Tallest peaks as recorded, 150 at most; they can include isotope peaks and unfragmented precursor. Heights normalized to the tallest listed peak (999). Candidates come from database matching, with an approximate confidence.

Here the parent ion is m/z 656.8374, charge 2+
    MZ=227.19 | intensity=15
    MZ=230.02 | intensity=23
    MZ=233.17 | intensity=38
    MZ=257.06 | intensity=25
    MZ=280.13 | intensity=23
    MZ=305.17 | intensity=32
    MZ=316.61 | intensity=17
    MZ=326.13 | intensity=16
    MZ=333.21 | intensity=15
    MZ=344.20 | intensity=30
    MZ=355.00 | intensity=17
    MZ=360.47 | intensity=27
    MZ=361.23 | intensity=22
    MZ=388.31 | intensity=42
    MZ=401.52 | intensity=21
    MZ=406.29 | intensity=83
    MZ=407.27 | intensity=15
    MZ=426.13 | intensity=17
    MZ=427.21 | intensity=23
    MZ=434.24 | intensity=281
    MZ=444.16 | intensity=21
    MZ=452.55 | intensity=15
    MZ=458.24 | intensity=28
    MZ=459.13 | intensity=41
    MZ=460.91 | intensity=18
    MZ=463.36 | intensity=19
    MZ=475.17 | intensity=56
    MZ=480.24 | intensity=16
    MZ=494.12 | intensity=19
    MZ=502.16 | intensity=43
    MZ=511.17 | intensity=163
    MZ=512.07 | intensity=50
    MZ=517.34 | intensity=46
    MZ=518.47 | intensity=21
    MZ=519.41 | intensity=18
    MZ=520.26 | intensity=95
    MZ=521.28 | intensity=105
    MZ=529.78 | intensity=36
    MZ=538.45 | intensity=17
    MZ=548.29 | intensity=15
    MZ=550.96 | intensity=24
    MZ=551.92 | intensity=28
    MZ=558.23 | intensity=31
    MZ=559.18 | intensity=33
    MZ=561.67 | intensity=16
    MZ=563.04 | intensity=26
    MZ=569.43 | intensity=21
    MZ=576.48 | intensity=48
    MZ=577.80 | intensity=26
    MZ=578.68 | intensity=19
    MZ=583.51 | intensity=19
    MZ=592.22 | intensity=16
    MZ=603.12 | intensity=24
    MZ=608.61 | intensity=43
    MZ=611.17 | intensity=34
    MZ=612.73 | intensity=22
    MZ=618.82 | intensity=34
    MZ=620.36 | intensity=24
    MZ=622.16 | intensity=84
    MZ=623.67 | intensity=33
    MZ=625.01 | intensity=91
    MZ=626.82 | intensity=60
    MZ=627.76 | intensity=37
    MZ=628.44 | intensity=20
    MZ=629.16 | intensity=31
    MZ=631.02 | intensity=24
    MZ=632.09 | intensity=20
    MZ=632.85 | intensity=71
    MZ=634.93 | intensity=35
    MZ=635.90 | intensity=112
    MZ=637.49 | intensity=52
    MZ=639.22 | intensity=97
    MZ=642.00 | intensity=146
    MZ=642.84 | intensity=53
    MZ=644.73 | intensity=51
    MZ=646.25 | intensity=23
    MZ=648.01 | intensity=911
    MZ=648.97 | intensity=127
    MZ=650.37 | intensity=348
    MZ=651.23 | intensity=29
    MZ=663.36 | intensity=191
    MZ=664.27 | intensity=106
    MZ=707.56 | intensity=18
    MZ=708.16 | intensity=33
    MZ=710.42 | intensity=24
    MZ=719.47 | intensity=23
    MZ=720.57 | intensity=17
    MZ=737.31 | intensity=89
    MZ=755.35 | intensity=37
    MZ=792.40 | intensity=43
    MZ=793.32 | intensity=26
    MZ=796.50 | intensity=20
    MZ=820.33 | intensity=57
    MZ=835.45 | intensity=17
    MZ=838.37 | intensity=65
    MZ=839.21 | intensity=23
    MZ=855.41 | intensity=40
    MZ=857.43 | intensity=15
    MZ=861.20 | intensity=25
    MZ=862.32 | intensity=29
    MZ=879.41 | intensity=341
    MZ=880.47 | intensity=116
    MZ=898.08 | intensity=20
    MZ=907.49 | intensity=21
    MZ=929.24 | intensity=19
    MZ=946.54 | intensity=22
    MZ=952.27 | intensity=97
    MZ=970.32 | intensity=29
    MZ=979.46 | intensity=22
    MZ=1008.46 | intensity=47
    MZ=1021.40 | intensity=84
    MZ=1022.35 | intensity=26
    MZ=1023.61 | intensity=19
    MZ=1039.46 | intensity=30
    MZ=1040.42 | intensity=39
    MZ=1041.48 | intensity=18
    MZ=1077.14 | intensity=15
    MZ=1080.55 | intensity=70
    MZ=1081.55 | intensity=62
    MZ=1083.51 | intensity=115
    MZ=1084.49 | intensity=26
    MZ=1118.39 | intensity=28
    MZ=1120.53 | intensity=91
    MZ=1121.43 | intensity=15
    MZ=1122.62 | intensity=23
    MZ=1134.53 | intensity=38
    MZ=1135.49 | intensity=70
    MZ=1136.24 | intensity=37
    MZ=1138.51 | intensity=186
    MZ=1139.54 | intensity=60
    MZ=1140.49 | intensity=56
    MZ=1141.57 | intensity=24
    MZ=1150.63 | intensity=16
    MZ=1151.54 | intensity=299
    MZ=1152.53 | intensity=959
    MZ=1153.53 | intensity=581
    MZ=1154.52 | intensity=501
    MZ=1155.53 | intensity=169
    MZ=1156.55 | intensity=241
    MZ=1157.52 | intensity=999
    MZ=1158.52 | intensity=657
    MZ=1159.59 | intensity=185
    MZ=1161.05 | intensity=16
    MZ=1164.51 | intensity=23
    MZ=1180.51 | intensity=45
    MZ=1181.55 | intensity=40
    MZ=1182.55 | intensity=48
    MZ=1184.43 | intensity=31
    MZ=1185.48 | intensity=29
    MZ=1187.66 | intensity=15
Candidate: (tmtpro)-ESESTNSVR (confidence 99%)
Mods: a TMTpro tag on the N-terminus; Chemical formula: C46[13C]7H90N14[15N]2O22; Monoisotopic mass: 1311.6591 Da; Mass error: +0.9 ppm; Backbone bonds with an ion: 8 of 8; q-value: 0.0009; Source protein: Transient receptor potential cation channel subfamily M member 7 (TRPM7, Q96QT4); Residues: 1854-1862; Protein's organism: Homo sapiens; Stretches of unproven order: none
Matched peaks: precursor-H2O++ at 648.01, b3+ at 650.37, y8+ at 879.41, b1+ at 434.24, y6+ at 663.36, b8+ at 1138.51, y8+ 13C at 880.47, y6+ 13C at 664.27, b2+ at 521.28, b8-H2O+ at 1120.53, b4+ at 737.31, b7-H2O+ at 1021.40, a1+ at 406.29, b5+ at 838.37, b8+ 13C at 1139.54, y4+ at 475.17, y7+ at 792.40, b7+ at 1039.46, y3-NH3+ at 344.20, b3+ 13C at 651.23, y4-NH3+ at 458.24, y7+ 13C at 793.32, b5+ 13C at 839.21, y3+ at 361.23

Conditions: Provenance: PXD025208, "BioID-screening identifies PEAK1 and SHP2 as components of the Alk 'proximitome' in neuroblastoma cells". Species of origin: Homo sapiens. The sample: strain: neuroblastoma cell line expressing inducible ALK-BirA*; material: cells; extract: streptavidin pull-down of biotinylated proteins. Digestion of the proteins employed trypsin. Recorded with CID fragmentation (instrument: Orbitrap Fusion Lumos). Fragment tolerance: 0.5 m/z.